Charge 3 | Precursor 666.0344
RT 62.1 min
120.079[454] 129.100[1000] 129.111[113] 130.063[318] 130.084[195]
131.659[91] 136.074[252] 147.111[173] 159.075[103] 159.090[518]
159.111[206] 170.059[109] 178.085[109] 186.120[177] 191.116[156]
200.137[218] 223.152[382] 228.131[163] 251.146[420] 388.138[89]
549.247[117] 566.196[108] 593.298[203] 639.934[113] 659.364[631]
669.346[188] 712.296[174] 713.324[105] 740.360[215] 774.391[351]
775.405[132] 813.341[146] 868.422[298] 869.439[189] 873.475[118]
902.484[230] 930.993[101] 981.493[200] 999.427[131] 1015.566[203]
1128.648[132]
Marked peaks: 147.111 is y1 | 659.364 is y6 | 774.391 is y7 | 902.484 is y8 | 1015.566 is y9 | 1128.648 is y10 | 251.146 is b2 | 593.298 is b5 | 740.360 is b6 | 868.422 is b7 | 129.100 is y1-H2O | 130.084 is y1-NH3 | 223.152 is a2 | 159.075 is int. TG | 186.120 is int. GK | 200.137 is int. LN-CO | 228.131 is int. LN | 120.079 is immonium F
First choice: HLNLDFQLIKDPETGKK
Posterior probability: 99%
Modified residues: none; Theoretical neutral mass: 1995.0789 Da; Order taken from the database: H1-L2, N3-D5, P12-K16

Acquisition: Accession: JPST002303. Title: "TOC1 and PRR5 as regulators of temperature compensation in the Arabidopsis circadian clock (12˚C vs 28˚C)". The sample under study is from Arabidopsis thaliana. The sample was digested using trypsin. Fragmentation by HCD; spectra measured on Orbitrap Exploris 480.